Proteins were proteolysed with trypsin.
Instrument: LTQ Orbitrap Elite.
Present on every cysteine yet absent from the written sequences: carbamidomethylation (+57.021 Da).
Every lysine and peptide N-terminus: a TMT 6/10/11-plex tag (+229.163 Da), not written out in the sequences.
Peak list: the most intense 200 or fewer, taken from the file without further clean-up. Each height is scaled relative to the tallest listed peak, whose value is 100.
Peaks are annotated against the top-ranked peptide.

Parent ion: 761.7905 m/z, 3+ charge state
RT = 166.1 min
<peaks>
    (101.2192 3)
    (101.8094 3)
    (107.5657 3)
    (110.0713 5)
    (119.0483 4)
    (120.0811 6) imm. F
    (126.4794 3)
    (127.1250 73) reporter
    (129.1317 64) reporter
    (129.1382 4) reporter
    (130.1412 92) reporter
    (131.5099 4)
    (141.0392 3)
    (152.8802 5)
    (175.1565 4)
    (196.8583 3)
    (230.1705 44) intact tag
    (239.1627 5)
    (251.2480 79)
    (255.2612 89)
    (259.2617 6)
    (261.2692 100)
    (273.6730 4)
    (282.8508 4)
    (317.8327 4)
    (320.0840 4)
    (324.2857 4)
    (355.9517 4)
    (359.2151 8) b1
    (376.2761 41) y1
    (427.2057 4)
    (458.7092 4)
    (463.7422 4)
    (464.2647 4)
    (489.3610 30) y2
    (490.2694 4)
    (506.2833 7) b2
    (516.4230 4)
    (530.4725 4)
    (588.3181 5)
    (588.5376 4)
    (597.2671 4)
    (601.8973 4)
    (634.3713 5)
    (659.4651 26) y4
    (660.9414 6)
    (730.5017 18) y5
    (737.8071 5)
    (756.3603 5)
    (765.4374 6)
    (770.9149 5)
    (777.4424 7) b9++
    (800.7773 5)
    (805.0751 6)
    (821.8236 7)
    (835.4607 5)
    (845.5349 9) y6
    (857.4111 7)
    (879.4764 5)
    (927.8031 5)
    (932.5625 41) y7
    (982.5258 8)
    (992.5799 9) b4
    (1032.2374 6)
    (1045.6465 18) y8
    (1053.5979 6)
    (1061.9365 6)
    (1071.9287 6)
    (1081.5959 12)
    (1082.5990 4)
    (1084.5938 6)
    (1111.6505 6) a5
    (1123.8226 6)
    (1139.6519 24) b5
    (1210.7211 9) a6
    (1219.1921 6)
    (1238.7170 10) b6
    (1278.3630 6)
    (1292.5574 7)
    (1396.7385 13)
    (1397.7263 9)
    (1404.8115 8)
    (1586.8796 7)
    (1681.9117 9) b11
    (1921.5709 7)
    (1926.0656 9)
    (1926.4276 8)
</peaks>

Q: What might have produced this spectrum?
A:
#1 EFKEFVISDAGIIK - 0.99

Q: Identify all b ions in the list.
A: b1, b2, b4, b5, b6, b9 and b11.

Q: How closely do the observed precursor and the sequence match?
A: theoretical_mz=761.7904; error=+0.1 ppm.

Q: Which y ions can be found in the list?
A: y1, y2, y4, y5, y6, y7 and y8.

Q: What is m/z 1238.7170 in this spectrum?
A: The peak at m/z 1238.7170 is b6: the first 6 residues (EFKEFV), charge 1+.